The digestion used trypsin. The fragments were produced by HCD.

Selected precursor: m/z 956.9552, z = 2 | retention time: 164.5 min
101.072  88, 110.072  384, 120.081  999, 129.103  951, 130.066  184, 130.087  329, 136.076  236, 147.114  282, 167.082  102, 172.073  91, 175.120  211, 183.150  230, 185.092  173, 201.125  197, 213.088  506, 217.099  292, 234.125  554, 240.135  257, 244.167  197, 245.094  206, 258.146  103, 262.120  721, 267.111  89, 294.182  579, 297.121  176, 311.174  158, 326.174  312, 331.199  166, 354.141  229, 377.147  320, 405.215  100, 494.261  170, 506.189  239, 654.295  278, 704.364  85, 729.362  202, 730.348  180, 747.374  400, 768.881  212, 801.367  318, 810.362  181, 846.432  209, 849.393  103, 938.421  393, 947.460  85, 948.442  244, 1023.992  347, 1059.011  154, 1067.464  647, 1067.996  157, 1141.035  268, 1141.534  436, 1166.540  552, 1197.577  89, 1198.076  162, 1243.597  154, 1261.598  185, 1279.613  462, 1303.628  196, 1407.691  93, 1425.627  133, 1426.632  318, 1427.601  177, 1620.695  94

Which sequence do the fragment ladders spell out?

Precursor neutral mass is 1911.896 Da (m/z 956.9552, charge state 2+).

From a start of water plus a proton (19.018), the y ions read from the C-terminal end:
y1 147.114: +128.096 = K
y2 294.182: +147.068 = F
y4 494.261: +200.079 = a gap, perhaps A + E
y5 654.295: +160.034 = C(+57.02)
y6 801.367: +147.072 = F
y7 938.421: +137.054 = H
y8 1067.464: +129.043 = E
y9 1166.540: +99.076 = V
y10 1279.613: +113.073 = L/I
Step from the final y ion to the whole peptide (MH+): 633.29 = a stretch that the mass alone does not identify

b ladder (N-terminus first), start = proton (1.007):
b2 262.120: +261.113 = a gap, perhaps F + N
b3 377.147: +115.027 = D
b4 506.189: +129.042 = E
b6 747.374: +241.185 = a gap, perhaps K + L/I
b7 846.432: +99.058 = V

Joining the ladders at b 506.189 and y 1279.613: 128.11 = K

So far the sequence reads <261.113>DEKLVEHFC[Carbamidomethyl]<200.079>FK, with masses in place of the unread parts. Read L as L or I.

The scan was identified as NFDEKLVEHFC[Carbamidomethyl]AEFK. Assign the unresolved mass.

NF weighs 261.111, for the gap of 261.113.
AE weighs 200.080, for the gap of 200.079.
The whole peptide comes to 1911.883 Da, against 1911.896 measured.

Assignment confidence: firm
Peak identities: Imm-H at 110.072 | Imm-F at 120.081 | y_1-H2O at 129.103 | y_1-NH3 at 130.087 | y_1 at 147.114 | a_2 at 234.125 | internal EK-H2O at 240.135 | b_2-NH3 at 245.094 | internal EK at 258.146 | b_2 at 262.120 | internal EH at 267.111 | y_2 at 294.182 | b_3 at 377.147 | y_3-H2O at 405.215 | y_4 at 494.261 | b_4 at 506.189 | y_5 at 654.295 | y_11 2+ at 704.364 | b_6-H2O at 729.362 | b_6-NH3 at 730.348 | b_6 at 747.374 | y_12 2+ at 768.881 | y_6 at 801.367 | b_13 2+ at 810.362 | b_7 at 846.432 | y_7 at 938.421 | precursor-NH3 2+ at 948.442 | y_8 at 1067.464 | y_9 at 1166.540 | y_10-H2O at 1261.598 | y_10 at 1279.613